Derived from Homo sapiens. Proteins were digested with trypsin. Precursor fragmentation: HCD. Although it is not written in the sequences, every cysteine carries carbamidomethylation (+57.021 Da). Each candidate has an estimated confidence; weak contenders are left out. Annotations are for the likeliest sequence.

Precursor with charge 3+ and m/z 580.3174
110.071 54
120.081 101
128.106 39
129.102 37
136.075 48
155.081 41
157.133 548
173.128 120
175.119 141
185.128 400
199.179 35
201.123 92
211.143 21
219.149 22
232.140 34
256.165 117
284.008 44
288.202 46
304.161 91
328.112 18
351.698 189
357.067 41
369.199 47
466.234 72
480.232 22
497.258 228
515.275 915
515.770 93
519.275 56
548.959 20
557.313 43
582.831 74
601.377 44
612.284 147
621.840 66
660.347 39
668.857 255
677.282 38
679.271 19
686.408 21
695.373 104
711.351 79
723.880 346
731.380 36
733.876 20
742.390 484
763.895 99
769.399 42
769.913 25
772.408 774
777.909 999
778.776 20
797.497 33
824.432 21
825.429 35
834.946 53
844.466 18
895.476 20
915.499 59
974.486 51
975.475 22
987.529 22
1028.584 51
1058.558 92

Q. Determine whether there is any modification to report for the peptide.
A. None.

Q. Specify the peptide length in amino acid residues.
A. 16 residues in total.

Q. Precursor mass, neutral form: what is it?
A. The neutral mass is 1737.930 Da, from (m/z − 1.00728) × 3.

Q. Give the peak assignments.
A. 175.119: y_1+, 232.140: y_2+, 369.199: y_3+, 497.258: y_4+, 612.284: y_5+, 711.351: y_6+, 824.432: y_7+, 895.476: y_8+, 582.831: y_10++, 668.857: y_12++, 742.390: y_13++, 777.909: y_14++, 185.128: b_2+, 256.165: b_3+, 731.380: b_7+, 844.466: b_8+, 915.499: b_9+, 1028.584: b_10+, 621.840: b_12++, 480.232: y_4-NH3+, 660.347: y_12-NH3++, 733.876: y_13-NH3++, 769.399: y_14-NH3++, 157.133: a_2+, 110.071: immonium H, 120.081: immonium F

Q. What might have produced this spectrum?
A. ALAFGDRIALVDQHGR
Reliability: 99%

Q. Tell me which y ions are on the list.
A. y1, y2, y3, y4, y5, y6, y7, y8, y10, y12, y13 and y14.